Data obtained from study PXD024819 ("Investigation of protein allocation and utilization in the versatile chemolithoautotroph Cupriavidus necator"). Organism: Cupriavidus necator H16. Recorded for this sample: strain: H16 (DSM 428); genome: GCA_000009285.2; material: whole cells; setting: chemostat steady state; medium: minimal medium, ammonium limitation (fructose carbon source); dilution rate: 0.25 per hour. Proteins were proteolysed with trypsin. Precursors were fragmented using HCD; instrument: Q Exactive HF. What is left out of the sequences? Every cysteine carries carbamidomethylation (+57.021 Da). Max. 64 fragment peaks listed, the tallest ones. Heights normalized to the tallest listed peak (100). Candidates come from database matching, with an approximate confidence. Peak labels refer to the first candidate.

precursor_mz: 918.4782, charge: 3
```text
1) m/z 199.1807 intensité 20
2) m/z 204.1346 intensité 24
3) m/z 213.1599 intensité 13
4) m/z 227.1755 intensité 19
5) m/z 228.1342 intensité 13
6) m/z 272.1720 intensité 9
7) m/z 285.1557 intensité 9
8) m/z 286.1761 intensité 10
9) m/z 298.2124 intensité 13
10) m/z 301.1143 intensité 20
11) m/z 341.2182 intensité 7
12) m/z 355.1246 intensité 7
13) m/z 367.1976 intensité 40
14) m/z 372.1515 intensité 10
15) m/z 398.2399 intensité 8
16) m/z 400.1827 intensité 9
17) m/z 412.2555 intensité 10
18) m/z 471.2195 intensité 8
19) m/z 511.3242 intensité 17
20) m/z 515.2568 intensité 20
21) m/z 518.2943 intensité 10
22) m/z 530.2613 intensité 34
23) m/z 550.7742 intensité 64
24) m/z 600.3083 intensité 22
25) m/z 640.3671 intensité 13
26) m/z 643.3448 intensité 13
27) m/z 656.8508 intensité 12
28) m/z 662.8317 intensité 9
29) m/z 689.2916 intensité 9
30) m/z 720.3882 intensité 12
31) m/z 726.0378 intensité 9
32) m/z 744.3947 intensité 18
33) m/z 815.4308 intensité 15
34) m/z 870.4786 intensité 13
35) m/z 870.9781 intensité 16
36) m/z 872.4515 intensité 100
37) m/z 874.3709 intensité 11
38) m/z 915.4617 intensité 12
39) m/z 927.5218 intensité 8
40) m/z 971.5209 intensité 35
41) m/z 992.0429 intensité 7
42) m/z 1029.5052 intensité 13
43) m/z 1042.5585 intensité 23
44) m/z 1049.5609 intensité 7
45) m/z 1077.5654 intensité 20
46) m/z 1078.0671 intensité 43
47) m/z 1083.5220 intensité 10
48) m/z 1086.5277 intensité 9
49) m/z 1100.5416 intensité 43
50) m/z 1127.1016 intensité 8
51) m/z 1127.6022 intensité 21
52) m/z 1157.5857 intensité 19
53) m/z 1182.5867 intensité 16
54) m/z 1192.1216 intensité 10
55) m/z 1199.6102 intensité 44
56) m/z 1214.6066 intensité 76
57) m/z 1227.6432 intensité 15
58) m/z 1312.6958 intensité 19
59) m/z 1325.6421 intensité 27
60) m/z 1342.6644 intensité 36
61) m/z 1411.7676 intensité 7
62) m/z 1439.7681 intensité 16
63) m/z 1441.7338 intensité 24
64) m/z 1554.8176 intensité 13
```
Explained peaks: 204.1346 y2 | 367.1976 y3 | 530.2613 y4 | 643.3448 y5 | 744.3947 y6 | 815.4308 y7 | 872.4515 y8 | 971.5209 y9 | 1042.5585 y10 | 1157.5857 y11 | 1214.6066 y12 | 1342.6644 y13 | 1441.7338 y14 | 1554.8176 y15 | 227.1755 b2 | 298.2124 b3 | 412.2555 b4 | 511.3242 b5 | 640.3671 b6 | 915.4617 b9 | 1029.5052 b10 | 1100.5416 b11 | 1199.6102 b12 | 1312.6958 b13 | 1411.7676 b14 | 1325.6421 y13-NH3 | 662.8317 y13-H2O(2+) | 1083.5220 b11-NH3 | 1182.5867 b12-NH3 | 199.1807 a2 | 213.1599 int(VL) | 228.1342 int(VQ) | 285.1557 int(ANV) | 286.1761 int(ATL) | 301.1143 int(QGD) | 341.2182 int(LVQ) | 372.1515 int(QGDA) | 398.2399 int(IANV) | 400.1827 int(NVEG)
Leading candidate: LIANVEGAM[Oxidation]NAVLVQGDAVGATLYYGK [99%]
Calculated monoisotopic mass: 2752.4106 Da | Precursor error: +0.8 ppm | Bond coverage: 22 of 26 | Species: Cupriavidus necator | Order taken from the database: G7-M9, G26-K27